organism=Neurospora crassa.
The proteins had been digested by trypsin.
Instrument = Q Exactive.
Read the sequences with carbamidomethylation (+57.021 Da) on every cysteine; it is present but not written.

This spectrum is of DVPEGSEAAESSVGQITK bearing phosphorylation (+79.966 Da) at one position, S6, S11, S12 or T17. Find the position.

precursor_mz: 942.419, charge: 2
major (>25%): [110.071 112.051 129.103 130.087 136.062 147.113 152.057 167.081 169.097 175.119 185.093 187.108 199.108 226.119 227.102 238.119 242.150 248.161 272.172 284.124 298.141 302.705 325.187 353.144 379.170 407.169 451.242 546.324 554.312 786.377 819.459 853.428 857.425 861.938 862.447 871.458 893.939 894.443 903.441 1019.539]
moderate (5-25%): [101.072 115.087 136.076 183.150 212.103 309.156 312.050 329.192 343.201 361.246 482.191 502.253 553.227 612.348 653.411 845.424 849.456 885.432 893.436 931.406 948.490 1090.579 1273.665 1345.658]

Modification at S6 explains y8 at 819.459, y10 at 1019.539 and y11 at 1090.579; modification at S11 does not. Take y8 at 819.459, y10 at 1019.539 and y11 at 1090.579: this evidence fits S6 and not S12. Modification at S6 explains y2 at 248.161, y5 at 546.324 and y8 at 819.459; modification at T17 does not. The site is S6: DVPEGS[Phospho]EAAESSVGQITK.

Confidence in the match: 99%
Interpreted peaks:
129.10 → y1-H2O
894.44 → prec-H3PO4^2 M+2
187.11 → a2
248.16 → y2
546.32 → y5
147.11 → y1
786.38 → y16-H3PO4^2
893.94 → prec-H3PO4^2 M+1
819.46 → y8
1019.54 → y10
130.09 → y1-NH3
893.44 → prec-H3PO4^2
101.07 → immonium Q
1090.58 → y11
1345.66 → y14-H3PO4
361.25 → y3